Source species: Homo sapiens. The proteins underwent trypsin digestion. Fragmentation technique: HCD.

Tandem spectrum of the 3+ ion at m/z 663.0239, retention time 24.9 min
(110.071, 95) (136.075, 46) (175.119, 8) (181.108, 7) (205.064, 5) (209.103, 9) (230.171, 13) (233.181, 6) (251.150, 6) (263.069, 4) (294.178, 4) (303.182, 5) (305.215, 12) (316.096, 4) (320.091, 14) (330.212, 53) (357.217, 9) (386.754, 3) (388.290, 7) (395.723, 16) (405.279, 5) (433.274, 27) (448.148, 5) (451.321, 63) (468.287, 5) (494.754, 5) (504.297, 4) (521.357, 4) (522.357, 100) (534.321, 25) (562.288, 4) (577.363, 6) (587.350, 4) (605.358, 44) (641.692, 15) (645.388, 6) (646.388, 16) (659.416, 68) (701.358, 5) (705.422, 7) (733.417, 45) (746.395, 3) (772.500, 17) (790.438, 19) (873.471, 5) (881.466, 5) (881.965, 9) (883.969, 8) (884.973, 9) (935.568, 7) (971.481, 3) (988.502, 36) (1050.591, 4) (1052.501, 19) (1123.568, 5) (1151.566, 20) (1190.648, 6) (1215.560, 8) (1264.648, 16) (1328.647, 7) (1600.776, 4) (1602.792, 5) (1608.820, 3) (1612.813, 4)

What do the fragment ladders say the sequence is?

Since the precursor at m/z 663.0239 has charge 3+, its neutral mass is 1986.050 Da.

y ladder (C-terminus first), start = water + proton (19.018):
y1 451.321: +432.303 = K(+304.21)
y2 522.357: +71.036 = A
y3 659.416: +137.059 = H
y4 772.500: +113.084 = L/I
y5 935.568: +163.068 = Y
y6 1050.591: +115.023 = D
MH+ - last y ion: 936.47 = an unassigned stretch

The b-ion series, read from the N-terminus, with a start of 1.007 (one proton):
b1 433.274: +432.267 = Q with the terminal +304.21
b2 534.321: +101.047 = T
b3 605.358: +71.037 = A
b4 733.417: +128.059 = Q
b5 790.438: +57.021 = G
b7 1052.501: +262.063 = perhaps D + M(+15.99), or M + M (order unknown)
b8 1215.560: +163.059 = Y
b9 1328.647: +113.087 = L/I
Last b -> MH+ - H2O (whole peptide): 640.40 = an unassigned stretch

The complement of y 1050.591 lies 147.04 from b 790.438: M(+15.99)

Match = (tmtpro)-QTAQGM(ox)DYLHAK(tmtpro), mass (calc.) = 1986.049 Da. The masses do not tell L from I, so that choice is not read from the ladders.

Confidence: 99%
Annotation:
- immonium H, 110.071
- immonium Y, 136.075
- int(HA-CO), 181.108
- int(GM(ox)), 205.064
- int(HA), 209.103
- int(LH), 251.150
- int(M(ox)D), 263.069
- cleaved tag, 305.215
- int(GM(ox)D), 320.091
- y(3)++, 330.212
- y(4)++, 386.754
- a(1), 405.279
- b(1), 433.274
- int(QGM(ox)D), 448.148
- y(1), 451.321
- y(5)++, 468.287
- y(2), 522.357
- b(2), 534.321
- a(3), 577.363
- b(3)-H2O, 587.350
- b(3), 605.358
- precursor-CH4SO+++, 641.692
- y(3), 659.416
- a(4), 705.422
- b(4), 733.417
- y(4), 772.500
- b(5), 790.438
- b(6)-CH4SO, 873.471
- y(5), 935.568
- b(7)-CH4SO, 988.502
- y(6), 1050.591
- b(7), 1052.501
- b(8)-CH4SO, 1151.566
- y(8)-CH4SO, 1190.648
- b(8), 1215.560
- b(9)-CH4SO, 1264.648
- b(9), 1328.647